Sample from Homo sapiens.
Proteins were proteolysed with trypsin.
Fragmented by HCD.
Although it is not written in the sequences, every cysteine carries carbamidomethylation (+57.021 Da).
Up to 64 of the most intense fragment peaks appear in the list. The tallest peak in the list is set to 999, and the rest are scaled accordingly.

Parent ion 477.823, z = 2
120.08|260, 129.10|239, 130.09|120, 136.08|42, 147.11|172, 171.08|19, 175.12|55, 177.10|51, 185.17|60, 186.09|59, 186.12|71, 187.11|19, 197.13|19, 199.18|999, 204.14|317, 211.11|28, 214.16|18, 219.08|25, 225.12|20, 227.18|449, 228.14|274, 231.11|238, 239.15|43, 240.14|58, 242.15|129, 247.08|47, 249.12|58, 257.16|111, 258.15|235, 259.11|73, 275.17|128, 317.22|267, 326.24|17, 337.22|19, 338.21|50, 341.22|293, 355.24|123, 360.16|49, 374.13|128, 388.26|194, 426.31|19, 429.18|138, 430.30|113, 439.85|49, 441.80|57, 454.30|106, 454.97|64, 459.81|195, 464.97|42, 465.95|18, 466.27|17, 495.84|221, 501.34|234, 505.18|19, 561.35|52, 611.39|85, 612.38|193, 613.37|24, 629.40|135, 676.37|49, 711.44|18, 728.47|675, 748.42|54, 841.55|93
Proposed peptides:
- LLVQILQK [99%]
PTMs: none; Elemental formula: C45H83N11O11; Bond coverage: 7 of 7; Taxon: Homo sapiens; Neutral mass: 953.631 Da; Residues whose order the peaks leave open: none
Peak identities:
mz,ion
147.11,y(1)
275.17,y(2)
388.26,y(3)
501.34,y(4)
629.40,y(5)
728.47,y(6)
841.55,y(7)
227.18,b(2)
326.24,b(3)
454.30,b(4)
129.10,y(1)-H2O
130.09,y(1)-NH3
257.16,y(2)-H2O
258.15,y(2)-NH3
612.38,y(5)-NH3
711.44,y(6)-NH3
199.18,a(2)
426.31,a(4)
214.16,int(QI-CO)
228.14,int(VQ)
242.15,int(QI)
341.22,int(LVQ)
355.24,int(QIL)